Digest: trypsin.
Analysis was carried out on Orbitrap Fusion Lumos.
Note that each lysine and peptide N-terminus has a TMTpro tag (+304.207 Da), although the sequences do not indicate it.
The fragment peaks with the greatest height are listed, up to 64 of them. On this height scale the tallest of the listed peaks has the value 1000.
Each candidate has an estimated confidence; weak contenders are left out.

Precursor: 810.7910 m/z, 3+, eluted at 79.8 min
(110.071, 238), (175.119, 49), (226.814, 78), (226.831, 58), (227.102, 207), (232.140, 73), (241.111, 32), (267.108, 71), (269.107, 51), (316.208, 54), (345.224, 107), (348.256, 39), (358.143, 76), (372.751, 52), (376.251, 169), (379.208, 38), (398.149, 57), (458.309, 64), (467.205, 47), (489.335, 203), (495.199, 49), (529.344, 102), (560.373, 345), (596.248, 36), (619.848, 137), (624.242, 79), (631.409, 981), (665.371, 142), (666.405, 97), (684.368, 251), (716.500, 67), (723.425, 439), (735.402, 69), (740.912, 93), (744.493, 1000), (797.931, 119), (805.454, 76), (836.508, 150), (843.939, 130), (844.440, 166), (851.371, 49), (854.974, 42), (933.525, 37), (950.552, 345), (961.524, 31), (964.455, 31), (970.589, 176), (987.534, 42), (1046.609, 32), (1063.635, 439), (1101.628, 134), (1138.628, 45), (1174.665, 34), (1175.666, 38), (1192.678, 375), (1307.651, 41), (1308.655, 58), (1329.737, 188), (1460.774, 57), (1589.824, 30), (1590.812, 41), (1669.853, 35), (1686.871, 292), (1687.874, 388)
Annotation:
* 175.119 = y1
* 232.140 = y2
* 345.224 = y3
* 458.309 = y4
* 529.344 = y5
* 666.405 = y6
* 723.425 = y7
* 836.508 = y8
* 950.552 = y9
* 1063.635 = y10
* 1192.678 = y11
* 1329.737 = y12
* 665.371 = y12^2
* 1460.774 = y13
* 1589.824 = y14
* 1686.871 = y15
* 843.939 = y15^2
* 376.251 = b1
* 489.335 = b2
* 560.373 = b3
* 631.409 = b4
* 744.493 = b5
* 970.589 = b7
* 1101.628 = b8
* 619.848 = b9^2
* 684.368 = b10^2
* 740.912 = b11^2
* 797.931 = b12^2
* 933.525 = y9-17
* 1046.609 = y10-17
* 1174.665 = y11-18
* 1669.853 = y15-17
* 348.256 = a1
* 716.500 = a5
* 227.102 = internal-PE
* 241.111 = internal-MH-28
* 267.108 = internal-HE
* 269.107 = internal-MH
* 358.143 = internal-PEM
* 379.208 = internal-IGHA
* 398.149 = internal-EMH
* 495.199 = internal-PEMH
* 624.242 = internal-PEMHE
* 110.071 = imm(H)
* 844.440 = y15^2 iso1
* 1175.666 = y11-18 iso1
* 1687.874 = y15 iso1
Putative IDs:
* AIAAIPEMHELNIGHAIIGR: 65%
* AIAALPEMHELNIGHAIIGR: 35%